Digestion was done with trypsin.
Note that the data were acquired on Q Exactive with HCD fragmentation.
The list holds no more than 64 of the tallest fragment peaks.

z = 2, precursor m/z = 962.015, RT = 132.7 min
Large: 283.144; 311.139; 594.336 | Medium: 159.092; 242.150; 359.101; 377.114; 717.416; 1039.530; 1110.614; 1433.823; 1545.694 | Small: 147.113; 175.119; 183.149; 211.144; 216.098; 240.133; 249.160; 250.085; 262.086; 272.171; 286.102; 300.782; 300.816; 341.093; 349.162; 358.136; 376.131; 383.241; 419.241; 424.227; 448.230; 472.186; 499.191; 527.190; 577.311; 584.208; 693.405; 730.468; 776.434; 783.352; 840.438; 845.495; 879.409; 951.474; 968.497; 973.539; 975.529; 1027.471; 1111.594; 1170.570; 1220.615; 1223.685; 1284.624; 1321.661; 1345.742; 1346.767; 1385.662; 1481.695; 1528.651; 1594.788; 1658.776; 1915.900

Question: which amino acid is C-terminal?
The residue is arginine (R).

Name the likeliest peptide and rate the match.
{"EC[Carbamidomethyl]SIPLLHQDLVVFPR": 0.99}

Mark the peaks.
175.119 [y1] | 262.086 [a2] | 272.171 [y2] | 359.101 [b3-H2O] | 377.114 [b3] | 419.241 [y3] | 472.186 [b4-H2O] | 717.416 [y12^2+] | 730.468 [y6] | 845.495 [y7] | 973.539 [y8] | 1110.614 [y9] | 1223.685 [y10] | 1433.823 [y12]
Probably co-isolated: FYIQGGDWGSLIC[Carbamidomethyl]TNMAQM[Oxidation]VPNHVK [z=3] - 147.113 [y1] | 311.139 [b2] | 383.241 [y3] | 424.227 [b3] | 594.336 [y5] | 693.405 [y6] | 840.438 [y7] | 968.497 [y8] | 1284.624 [y11] | 1385.662 [y12] | 1545.694 [y13] | 1658.776 [y14]